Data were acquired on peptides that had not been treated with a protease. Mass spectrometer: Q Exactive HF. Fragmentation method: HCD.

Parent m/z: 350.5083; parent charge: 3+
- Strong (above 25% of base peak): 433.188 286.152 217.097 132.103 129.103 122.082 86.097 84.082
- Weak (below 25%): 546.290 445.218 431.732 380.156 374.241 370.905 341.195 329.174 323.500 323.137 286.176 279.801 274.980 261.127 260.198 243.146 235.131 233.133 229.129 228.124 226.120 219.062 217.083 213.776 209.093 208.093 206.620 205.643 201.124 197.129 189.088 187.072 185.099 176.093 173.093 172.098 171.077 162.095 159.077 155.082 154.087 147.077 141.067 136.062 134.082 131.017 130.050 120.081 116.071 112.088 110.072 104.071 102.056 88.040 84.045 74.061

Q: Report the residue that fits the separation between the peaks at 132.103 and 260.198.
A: Here the gap is 128.095, a match for lysine (K) with its residue mass of 128.095.

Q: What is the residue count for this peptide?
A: It contains 9 residues.

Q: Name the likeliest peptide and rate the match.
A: REM(ox)AGDNKL
How sure: secure

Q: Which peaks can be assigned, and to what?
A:
132.103: y1+
260.198: y2+
374.241: y3+
546.290: y5+
286.152: b2+
433.188: b3+
217.097: b3++
208.093: b3-H2O++
329.174: prec-CH4SO+++
84.045: immonium E-H2O
84.082: immonium K-NH3
86.097: immonium L/I
88.040: immonium D
102.056: immonium E
112.088: immonium R-NH3

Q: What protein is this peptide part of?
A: Stress-70 protein, mitochondrial (HSPA9, P38646), residues 491 to 499.

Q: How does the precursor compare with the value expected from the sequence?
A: Calculation gives m/z 350.5063, hence an error of +5.6 ppm.